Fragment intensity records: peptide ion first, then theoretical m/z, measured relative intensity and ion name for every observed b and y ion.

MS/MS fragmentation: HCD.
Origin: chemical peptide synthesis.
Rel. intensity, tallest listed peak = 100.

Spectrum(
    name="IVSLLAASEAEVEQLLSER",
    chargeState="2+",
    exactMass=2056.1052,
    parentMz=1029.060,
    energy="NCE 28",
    moz=np.array([1531.76,1460.72,1389.69,1302.65,1173.61,1102.57,973.53,874.46,745.42,617.36,597.40,526.36,504.28,413.28,391.19,213.16,175.12]),
    i=np.array([70.0,69.6,100.0,61.5,95.6,60.8,28.6,62.1,58.1,57.7,33.4,20.6,23.7,27.7,79.2,14.6,24.9]),
    ann=["y14","y13","y12","y11","y10","y9","y8","y7","y6","y5","b6","b5","y4","b4","y3","b2","y1"]
)

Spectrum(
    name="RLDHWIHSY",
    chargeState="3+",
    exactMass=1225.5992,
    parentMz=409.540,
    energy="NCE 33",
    moz=np.array([821.44,708.36,705.34,523.27,522.28,519.26,479.75,421.70,411.22,406.17,385.22,354.68,270.19,269.11,261.64,182.08]),
    i=np.array([31.6,23.7,3.3,17.8,62.2,5.5,6.6,1.0,5.1,18.4,100.0,25.8,5.1,22.4,12.6,37.2]),
    ann=["b6","b5","y5","b8++","b4","y4","b7++","y6++","b6++","y3","b3","b5++","b2","y2","b4++","y1"]
)

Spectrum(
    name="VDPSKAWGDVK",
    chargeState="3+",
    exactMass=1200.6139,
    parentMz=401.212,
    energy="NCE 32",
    moz=np.array([890.47,841.42,803.44,675.35,604.31,494.27,445.74,418.23,402.22,361.21,246.18,215.10,147.11]),
    i=np.array([34.3,5.3,25.2,52.1,35.2,40.3,13.1,26.7,8.9,9.6,65.5,45.6,100.0]),
    ann=["y8","b8","y7","y6","y5","y9++","y8++","y4","y7++","y3","y2","b2","y1"]
)

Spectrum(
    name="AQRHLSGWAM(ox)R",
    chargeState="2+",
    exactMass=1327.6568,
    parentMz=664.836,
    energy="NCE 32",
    moz=np.array([1007.52,973.47,936.48,750.40,723.32,693.38,606.35,577.78,565.29,504.26,493.26,487.24,468.74,356.20,200.10,175.12]),
    i=np.array([13.6,17.5,11.8,6.8,9.9,6.1,12.3,8.2,5.3,19.1,6.5,7.2,8.0,38.3,13.6,100.0]),
    ann=["b9","y8","b8","b7","y6","b6","b5","b10++","y9++","b9++","b4","y8++","b8++","b3","b2","y1"]
)

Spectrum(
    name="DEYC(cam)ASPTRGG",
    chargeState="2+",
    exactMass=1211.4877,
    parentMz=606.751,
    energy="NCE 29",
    moz=np.array([1080.44,968.43,805.36,726.24,645.33,639.21,574.29,568.17,540.72,487.26,484.72,408.14,403.18,390.21,289.16,245.08,244.13,133.06]),
    i=np.array([0.5,23.4,74.7,4.4,100.0,6.1,89.5,8.3,1.7,75.4,34.7,25.4,10.7,3.3,4.1,66.6,0.5,0.8]),
    ann=["b9","y9","y8","b6","y7","b5","y6","b4","b9++","y5","y9++","b3","y8++","y4","y3","b2","y5++","y2"]
)

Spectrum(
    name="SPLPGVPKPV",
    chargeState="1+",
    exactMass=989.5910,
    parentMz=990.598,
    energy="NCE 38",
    moz=np.array([693.43,551.32,539.36,452.25,440.29,395.23,343.23,298.18,215.14,185.09]),
    i=np.array([7.7,8.4,1.3,9.4,13.5,2.7,6.2,20.1,100.0,16.5]),
    ann=["y7","b6","y5","b5","y4","b4","y3","b3","y2","b2"]
)

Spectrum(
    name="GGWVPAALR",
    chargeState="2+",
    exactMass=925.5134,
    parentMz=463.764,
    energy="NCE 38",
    moz=np.array([626.40,527.33,430.28,400.20,359.24,301.13,288.20,264.17,175.12,115.05]),
    i=np.array([11.9,100.0,8.0,1.5,3.5,29.8,1.4,8.2,17.5,1.0]),
    ann=["y6","y5","y4","b4","y3","b3","y2","y5++","y1","b2"]
)

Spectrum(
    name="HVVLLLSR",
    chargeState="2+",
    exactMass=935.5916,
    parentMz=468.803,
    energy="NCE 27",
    moz=np.array([799.54,700.47,601.40,562.37,488.32,449.29,375.24,336.20,262.15,237.13]),
    i=np.array([30.3,100.0,17.6,1.4,6.1,4.0,2.3,6.2,0.9,47.4]),
    ann=["y7","y6","y5","b5","y4","b4","y3","b3","y2","b2"]
)

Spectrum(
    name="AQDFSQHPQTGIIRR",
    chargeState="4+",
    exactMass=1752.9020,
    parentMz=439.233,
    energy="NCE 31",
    moz=np.array([940.57,843.52,777.91,720.40,715.46,646.86,614.41,603.35,561.63,539.32,518.94,480.60,470.79,444.30,431.58,422.26,402.57,359.88,358.23,331.22,315.13,314.19,307.71,200.10,175.12,166.11]),
    i=np.array([2.2,1.0,1.1,3.4,1.6,41.8,0.8,11.1,0.6,35.1,17.1,14.6,100.0,1.0,16.5,4.8,0.7,8.5,2.4,0.6,2.6,4.8,1.1,11.9,11.6,0.2]),
    ann=["y8","y7","y13++","y12++","y6","y11++","y5","y10++","y14+++","y9++","y13+++","y12+++","y8++","y3","y11+++","y7++","y10+++","y9+++","y6++","y2","b3","y8+++","y5++","b2","y1","y2++"]
)

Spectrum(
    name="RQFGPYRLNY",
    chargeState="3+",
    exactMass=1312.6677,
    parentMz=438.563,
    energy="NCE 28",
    moz=np.array([882.45,825.43,728.37,566.80,565.31,509.78,489.26,453.24,432.24,413.22,285.17,245.13,216.62,182.08]),
    i=np.array([3.2,31.4,20.0,100.0,10.4,8.6,46.9,21.3,25.7,18.4,44.0,7.1,2.9,36.5]),
    ann=["y7","y6","y5","b9++","y4","b8++","b4","b7++","b3","y6++","b2","b4++","b3++","y1"]
)

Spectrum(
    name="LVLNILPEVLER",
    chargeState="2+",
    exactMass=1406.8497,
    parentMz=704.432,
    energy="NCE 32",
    moz=np.array([1195.70,1082.62,968.58,855.49,742.41,553.37,516.31,440.29,417.25,371.71,326.24,213.16,175.12]),
    i=np.array([17.5,28.8,17.5,61.4,100.0,11.5,6.6,20.5,3.8,4.2,9.5,50.3,23.8]),
    ann=["y10","y9","y8","y7","y6","b5","y4","b4","y3","y6++","b3","b2","y1"]
)